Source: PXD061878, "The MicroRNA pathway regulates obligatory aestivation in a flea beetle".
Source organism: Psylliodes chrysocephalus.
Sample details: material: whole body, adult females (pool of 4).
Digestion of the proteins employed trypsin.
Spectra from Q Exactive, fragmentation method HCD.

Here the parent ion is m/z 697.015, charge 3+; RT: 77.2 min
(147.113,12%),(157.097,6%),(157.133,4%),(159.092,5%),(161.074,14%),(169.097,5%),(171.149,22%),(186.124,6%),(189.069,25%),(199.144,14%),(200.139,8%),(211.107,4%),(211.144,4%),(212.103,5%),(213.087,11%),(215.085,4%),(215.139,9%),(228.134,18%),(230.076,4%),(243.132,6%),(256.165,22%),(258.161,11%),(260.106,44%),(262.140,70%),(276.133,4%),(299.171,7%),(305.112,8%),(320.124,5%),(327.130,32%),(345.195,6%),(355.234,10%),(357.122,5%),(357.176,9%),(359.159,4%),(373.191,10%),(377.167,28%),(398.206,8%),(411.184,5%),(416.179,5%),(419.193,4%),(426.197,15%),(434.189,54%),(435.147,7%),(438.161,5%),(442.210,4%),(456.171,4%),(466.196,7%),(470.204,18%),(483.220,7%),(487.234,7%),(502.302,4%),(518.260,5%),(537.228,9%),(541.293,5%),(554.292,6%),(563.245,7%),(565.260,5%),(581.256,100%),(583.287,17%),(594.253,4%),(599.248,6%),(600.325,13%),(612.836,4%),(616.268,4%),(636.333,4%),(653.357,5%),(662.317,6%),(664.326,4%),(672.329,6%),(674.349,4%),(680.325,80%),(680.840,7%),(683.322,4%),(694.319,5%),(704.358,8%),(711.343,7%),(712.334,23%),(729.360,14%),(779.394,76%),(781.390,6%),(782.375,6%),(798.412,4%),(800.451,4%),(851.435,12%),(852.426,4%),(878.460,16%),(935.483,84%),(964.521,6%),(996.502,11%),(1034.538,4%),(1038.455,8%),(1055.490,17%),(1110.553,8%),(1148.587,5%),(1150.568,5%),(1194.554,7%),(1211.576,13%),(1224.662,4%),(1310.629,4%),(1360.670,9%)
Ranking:
1. GMALNLEPDNVGVVVFGN(deam)DK	very strong, 99%
Molecular formula: C91H145N23O31S; Intensity explained: 79%; Bond coverage: 16 of 19; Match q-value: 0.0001; Taxon: Psylliodes chrysocephalus; Measured neutral mass: 2088.023 Da; Order not fixed by the main ion series: G1-M2, L6-E7, P8-D9
Marked peaks: 147.113 is y1, 157.097 is int VG, 161.074 is a2, 171.149 is int VV-CO, 189.069 is b2, 199.144 is int VV, 200.139 is int LN-CO, 213.087 is int PD, 215.139 is int LE-CO, 228.134 is int LN, 230.076 is int DN, 243.132 is int LE, 256.165 is int VGV, 260.106 is b3, 262.140 is y2, 299.171 is int ALN, 320.124 is int FGN(deam), 327.130 is int PDN, 345.195 is a4, 355.234 is int VGVV, 357.176 is int NLE, 359.159 is y3-H2O, 373.191 is b4, 377.167 is y3, 416.179 is y4-H2O, 419.193 is int VFGN(deam), 426.197 is int PDNV, 434.189 is y4, 456.171 is int EPDN, 470.204 is b5-NH3, 483.220 is int PDNVG, 487.234 is b5, 563.245 is y5-H2O, 581.256 is y5, 583.287 is b6-NH3, 662.317 is y6-H2O, 672.329 is y13-NH3++, 680.325 is y6, 680.840 is y13++, 711.343 is b7-H2O, 712.334 is b7-NH3, 729.360 is b7, 779.394 is y7, 878.460 is y8, 935.483 is y9, 1038.455 is b10-NH3, 1055.490 is b10, 1148.587 is y11, 1194.554 is b12-NH3, 1211.576 is b12, 1310.629 is b13, 1360.670 is y13